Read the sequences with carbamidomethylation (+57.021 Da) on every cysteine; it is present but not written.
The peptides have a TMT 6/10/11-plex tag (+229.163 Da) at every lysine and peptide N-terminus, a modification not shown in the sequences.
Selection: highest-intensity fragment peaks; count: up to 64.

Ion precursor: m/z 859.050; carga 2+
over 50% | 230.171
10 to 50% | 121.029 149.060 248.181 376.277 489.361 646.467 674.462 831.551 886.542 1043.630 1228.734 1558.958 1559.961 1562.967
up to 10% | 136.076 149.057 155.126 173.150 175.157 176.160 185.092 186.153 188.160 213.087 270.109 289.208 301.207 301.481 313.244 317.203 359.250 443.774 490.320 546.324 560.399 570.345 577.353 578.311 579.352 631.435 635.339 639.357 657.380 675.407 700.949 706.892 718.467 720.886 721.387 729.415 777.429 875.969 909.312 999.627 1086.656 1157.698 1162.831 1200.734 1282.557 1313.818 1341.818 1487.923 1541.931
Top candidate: SKPDLSAALK
Reliability: 99%
Other contenders: none in contention
PTMs: only the fixed ones | Formula: C69[13C]12H140N15[15N]3O21 | Theoretical neutral mass: 1716.0754 Da | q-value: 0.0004 | Termini: one end was not made by the enzyme | Order taken from the database: P3-D4
Interpreted peaks: 230.17 (tag ion) | 886.54 (b4) | 376.28 (y1) | 674.46 (b2) | 1043.63 (y8) | 646.47 (a2) | 489.36 (y2) | 831.55 (y6) | 1228.73 (b8) | 560.40 (y3) | 631.44 (y4) | 1086.66 (b6) | 1157.70 (b7) | 718.47 (y5) | 317.20 (b1) | 1341.82 (b9) | 999.63 (b5) | 289.21 (a1) | 1200.73 (a8) | 700.95 (y9^2) | 213.09 (int. PD) | 1313.82 (a9) | 570.35 (b7-H2O^2) | 579.35 (b7^2) | 185.09 (int. PD-CO) | 359.25 (y1-NH3)

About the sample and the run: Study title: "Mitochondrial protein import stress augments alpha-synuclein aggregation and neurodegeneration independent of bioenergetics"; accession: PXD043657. The sample under study is from Mus musculus. For digestion, trypsin was used. MS/MS acquired on Orbitrap Fusion Lumos.